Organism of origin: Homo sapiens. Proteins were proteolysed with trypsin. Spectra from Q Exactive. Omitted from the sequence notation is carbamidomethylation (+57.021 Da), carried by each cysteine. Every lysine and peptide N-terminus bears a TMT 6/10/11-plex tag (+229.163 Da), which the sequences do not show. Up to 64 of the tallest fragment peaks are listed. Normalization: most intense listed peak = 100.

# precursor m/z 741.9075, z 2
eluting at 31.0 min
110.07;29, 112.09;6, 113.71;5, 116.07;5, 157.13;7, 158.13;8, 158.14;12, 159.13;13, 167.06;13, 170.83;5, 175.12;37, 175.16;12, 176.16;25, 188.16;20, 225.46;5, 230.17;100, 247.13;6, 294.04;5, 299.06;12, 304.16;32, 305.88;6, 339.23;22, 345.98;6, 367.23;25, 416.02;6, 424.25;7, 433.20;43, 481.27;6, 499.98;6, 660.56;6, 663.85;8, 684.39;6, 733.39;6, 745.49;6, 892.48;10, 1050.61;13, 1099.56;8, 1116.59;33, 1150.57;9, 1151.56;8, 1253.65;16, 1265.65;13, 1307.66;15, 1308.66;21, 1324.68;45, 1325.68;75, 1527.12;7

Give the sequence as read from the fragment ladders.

Neutral precursor mass: 1481.800 Da, from m/z 741.9075 at charge 2+.

y ions read from the C-terminal end; the starting point is water plus a proton (19.018):
y1 175.12: +156.10 = R
y2 304.16: +129.04 = E
y3 433.20: +129.04 = E
y? 1116.59: +683.39 = residues not identified by this step
Step from the final y ion to the whole peptide (MH+): 366.22 = H with the terminal +229.16

The b-ion series, read from the N-terminus, with a start of 1.007 (one proton):
b1 367.23: +366.22 = H with the terminal +229.16
b2 424.25: +57.02 = G
b3 481.27: +57.02 = G
b? 1050.61: +569.34 = residues not identified by this step
Subtracting water and the last b ion from MH+: 414.19 = residues not identified by this step

Together the steps give HGG[569.34]EER, with each open stretch written as its mass.

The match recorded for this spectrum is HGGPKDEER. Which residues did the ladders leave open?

569.34 = PK[+229.1629]D (calculated 569.338)
Total: 1481.799 Da calculated, 1481.800 Da from the precursor.

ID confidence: very high, 99%
Peak identities: y1 +R = 175.12, y2 +E = 304.16, y3 +E = 433.20, y8 = 1116.59, b1 +H = 367.23, b2 +G = 424.25, b3 +G = 481.27, b6 +PKD = 1050.61, y8-NH3 = 1099.56, a1 = 339.23, imm. H = 110.07, imm. R-NH3 = 112.09, cleaved tag = 230.17